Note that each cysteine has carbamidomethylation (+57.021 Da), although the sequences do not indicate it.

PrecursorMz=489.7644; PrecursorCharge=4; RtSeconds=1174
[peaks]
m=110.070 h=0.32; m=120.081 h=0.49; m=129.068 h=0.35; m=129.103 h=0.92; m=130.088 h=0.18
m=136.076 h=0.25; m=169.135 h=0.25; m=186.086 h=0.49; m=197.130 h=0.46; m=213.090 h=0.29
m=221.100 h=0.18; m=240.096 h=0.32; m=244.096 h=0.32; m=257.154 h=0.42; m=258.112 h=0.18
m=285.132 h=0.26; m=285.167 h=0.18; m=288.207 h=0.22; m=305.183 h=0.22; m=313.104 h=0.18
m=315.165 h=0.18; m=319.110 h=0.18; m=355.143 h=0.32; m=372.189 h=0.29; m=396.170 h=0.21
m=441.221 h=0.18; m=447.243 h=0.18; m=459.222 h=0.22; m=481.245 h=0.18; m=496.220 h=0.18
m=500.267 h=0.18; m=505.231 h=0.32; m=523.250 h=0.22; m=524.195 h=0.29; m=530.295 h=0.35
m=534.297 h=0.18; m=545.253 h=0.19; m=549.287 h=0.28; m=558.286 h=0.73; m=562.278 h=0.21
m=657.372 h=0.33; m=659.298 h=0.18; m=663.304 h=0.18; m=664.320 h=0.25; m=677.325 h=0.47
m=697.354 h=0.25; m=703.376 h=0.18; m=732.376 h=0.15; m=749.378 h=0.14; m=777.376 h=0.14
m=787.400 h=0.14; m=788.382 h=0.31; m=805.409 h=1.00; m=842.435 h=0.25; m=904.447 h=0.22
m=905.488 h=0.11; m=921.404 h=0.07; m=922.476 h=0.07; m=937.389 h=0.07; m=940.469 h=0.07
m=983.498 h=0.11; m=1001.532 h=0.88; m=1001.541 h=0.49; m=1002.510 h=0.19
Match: KQDSVVGQIPVKDQETGK - 0.99
Mods: none | Theoretical neutral mass: 1955.0324 Da
Annotated peaks: y7 at 805.409, y1-H2O at 129.103, y9 at 1001.532, b5 at 558.286, a5 at 530.295, y7-NH3 at 788.382, b3 at 372.189, y10-NH3(2+) at 549.287, b7-NH3 at 697.354, b8 at 842.435, y3 at 305.183, b4 at 459.222, y5 at 562.278, y5-NH3 at 545.253, y1-NH3 at 130.088, y6-H2O at 659.298, y7-H2O at 787.400, b17(2+) at 905.488

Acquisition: Material from Oryctolagus cuniculus cuniculus was analysed. Conditions of this sample: strain: paternal line R; material: spermatozoa. Digestion was done with trypsin. For these measurements the instrument was TripleTOF 5600.